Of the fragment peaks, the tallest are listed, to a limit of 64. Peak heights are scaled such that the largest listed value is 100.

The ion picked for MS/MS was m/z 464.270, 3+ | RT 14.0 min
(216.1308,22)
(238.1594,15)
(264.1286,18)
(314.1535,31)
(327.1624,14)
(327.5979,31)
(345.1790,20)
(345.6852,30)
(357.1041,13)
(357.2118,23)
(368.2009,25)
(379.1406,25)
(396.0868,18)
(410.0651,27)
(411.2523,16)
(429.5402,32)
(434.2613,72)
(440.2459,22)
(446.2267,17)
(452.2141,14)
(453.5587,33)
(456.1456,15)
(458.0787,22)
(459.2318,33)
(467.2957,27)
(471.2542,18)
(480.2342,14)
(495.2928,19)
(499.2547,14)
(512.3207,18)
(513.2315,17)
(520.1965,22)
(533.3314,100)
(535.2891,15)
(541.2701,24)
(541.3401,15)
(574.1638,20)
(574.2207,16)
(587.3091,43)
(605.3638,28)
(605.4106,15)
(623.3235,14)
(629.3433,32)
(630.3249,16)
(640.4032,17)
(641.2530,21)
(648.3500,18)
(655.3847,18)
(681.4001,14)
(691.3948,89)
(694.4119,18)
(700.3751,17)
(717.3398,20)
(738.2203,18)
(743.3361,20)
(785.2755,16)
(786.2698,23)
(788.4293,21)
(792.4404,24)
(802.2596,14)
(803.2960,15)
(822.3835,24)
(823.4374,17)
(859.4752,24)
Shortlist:
#1 KKIDNTSAVSSIK: 0.45
#2 KKIDNTSAVSSLK: 0.45
Mass alone cannot separate the I and L versions.
Neutral mass: 1389.788 Da
Labelled peaks (top candidate): 345.18: int SAVS, 357.21: int KID, 434.26: y4, 467.30: b4-H2O, 471.25: int KIDN, 533.33: y5, 691.39: y7, 792.44: y8

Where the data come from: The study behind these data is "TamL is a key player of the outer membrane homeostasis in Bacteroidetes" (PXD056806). The sample analysed here came from Flavobacterium johnsoniae. Sample details: medium: CYE medium. Proteolysis was carried out with trypsin. Measurements were performed with timsTOF Pro as the instrument.